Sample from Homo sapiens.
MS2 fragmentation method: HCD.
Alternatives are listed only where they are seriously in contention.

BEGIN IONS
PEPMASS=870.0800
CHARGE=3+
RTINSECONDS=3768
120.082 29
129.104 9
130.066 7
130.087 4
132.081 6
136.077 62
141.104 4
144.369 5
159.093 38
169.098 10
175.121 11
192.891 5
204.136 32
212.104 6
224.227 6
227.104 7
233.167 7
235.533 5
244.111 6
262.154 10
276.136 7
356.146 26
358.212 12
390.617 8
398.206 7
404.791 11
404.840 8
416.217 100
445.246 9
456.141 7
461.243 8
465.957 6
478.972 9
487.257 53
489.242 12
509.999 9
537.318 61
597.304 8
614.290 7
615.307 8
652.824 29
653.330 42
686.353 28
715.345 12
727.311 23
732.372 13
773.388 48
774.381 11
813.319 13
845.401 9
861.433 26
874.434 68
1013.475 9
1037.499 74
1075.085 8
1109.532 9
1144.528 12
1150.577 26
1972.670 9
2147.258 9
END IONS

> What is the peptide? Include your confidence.
QTLFQNPEEGWQLYTSAQAPDGK
Confidence: fairly high, 90%

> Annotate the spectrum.
120.082 [Imm-F]; 129.104 [y1-H2O]; 130.087 [y1-NH3]; 136.077 [Imm-Y]; 141.104 [internal-AP-CO]; 159.093 [Imm-W]; 169.098 [internal-AP]; 204.136 [y2]; 212.104 [b2-H2O]; 227.104 [internal-PE]; 244.111 [internal-GW]; 276.136 [internal-FQ]; 356.146 [internal-PEE]; 398.206 [y4-H2O]; 416.217 [y4]; 487.257 [y5]; 597.304 [y6-H2O]; 615.307 [y6]; 686.353 [y7]; 715.345 [b6-NH3]; 727.311 [internal-PEEGWQ]; 732.372 [b6]; 773.388 [y8]; 874.434 [y9]; 1037.499 [y10]; 1144.528 [b10]; 1150.577 [y11]

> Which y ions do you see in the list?
y2, y4, y5, y6, y7, y8, y9, y10 and y11.

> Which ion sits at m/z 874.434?
The annotation at m/z 874.434 is y9, which stands for the last 9 residues (TSAQAPDGK), charge 1+.

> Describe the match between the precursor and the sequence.
Expected m/z 870.0820; deviation -2.3 ppm.